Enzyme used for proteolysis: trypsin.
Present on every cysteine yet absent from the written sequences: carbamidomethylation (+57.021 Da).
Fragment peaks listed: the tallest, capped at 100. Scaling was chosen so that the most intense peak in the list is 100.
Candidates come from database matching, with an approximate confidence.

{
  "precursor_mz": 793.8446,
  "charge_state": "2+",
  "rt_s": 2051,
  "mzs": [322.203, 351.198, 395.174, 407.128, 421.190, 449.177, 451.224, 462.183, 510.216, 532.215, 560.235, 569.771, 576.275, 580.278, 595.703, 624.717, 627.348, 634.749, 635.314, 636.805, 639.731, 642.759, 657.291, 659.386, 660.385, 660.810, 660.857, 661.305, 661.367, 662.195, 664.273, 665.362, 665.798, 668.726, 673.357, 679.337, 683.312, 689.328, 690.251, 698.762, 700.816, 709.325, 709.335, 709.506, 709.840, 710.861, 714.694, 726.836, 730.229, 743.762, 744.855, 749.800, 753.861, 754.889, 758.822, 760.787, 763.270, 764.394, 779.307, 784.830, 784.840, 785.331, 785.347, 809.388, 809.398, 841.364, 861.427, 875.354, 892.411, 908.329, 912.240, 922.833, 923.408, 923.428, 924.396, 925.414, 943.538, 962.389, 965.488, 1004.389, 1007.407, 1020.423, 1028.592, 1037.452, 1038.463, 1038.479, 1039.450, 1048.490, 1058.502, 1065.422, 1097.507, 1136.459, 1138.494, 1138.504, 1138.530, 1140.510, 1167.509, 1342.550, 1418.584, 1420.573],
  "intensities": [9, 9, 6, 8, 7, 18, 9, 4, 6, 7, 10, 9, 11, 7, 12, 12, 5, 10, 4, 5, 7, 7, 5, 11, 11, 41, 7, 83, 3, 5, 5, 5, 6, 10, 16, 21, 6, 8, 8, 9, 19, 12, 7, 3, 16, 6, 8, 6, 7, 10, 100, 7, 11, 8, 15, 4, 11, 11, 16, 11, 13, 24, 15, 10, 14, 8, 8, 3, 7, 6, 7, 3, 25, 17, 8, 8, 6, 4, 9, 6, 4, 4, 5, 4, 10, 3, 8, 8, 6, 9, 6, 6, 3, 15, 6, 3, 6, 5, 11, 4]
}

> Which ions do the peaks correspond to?
744.855  precursor-H3PO4++
660.810  y11-H3PO4++
923.408  y7
785.331  precursor-NH3++
679.337  y5
449.177  b4
779.307  b7
1138.504  y9
785.347  precursor-H2O++ M+1
784.840  precursor-H2O++
1418.584  y11
351.198  b4-H3PO4
451.224  y3
532.215  b5-H2O
580.278  y4
709.335  y12-H3PO4++
749.800  y12-NH3++
908.329  b8
1167.509  b11-H3PO4
510.216  y8-H2O++
1136.459  b10
664.273  b6
1007.407  b9
1037.452  y8
1020.423  y8-NH3
1038.479  b10-H3PO4

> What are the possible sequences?
APS[Phospho]LTNDEVEEFR, 0.99

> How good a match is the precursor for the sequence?
theoretical_mz=793.8403; error=+5.4 ppm.

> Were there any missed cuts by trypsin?
None present.

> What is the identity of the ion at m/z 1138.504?
You are looking at y9 at m/z 1138.504, which corresponds to the last 9 residues (TNDEVEEFR), charge 1+.